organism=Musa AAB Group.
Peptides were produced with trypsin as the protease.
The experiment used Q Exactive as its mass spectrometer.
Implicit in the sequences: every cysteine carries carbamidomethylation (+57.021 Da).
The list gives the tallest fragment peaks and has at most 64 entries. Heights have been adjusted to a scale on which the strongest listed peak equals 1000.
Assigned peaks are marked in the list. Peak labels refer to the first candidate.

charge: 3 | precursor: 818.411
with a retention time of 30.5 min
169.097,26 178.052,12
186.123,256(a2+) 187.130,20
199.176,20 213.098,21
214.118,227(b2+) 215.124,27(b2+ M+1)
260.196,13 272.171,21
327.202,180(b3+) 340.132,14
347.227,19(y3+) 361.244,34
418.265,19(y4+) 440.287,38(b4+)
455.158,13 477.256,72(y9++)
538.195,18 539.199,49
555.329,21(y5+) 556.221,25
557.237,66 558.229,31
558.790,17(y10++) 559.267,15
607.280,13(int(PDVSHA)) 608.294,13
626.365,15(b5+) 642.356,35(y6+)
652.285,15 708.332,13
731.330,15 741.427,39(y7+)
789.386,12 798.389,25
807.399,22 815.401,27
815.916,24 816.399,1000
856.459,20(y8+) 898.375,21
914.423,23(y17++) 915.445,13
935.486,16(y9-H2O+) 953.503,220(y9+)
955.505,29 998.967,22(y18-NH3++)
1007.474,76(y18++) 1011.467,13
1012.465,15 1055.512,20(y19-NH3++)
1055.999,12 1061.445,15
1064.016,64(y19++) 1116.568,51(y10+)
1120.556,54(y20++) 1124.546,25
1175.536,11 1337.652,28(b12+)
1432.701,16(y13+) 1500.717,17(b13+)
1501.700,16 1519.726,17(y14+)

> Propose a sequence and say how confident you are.
NVIIWGNHSSTQYPDVSHATVK
ID confidence: 0.99
Other contenders: -

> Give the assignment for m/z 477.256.
m/z 477.256 is assigned as y9++, that is, the last 9 residues (PDVSHATVK), charge 2+.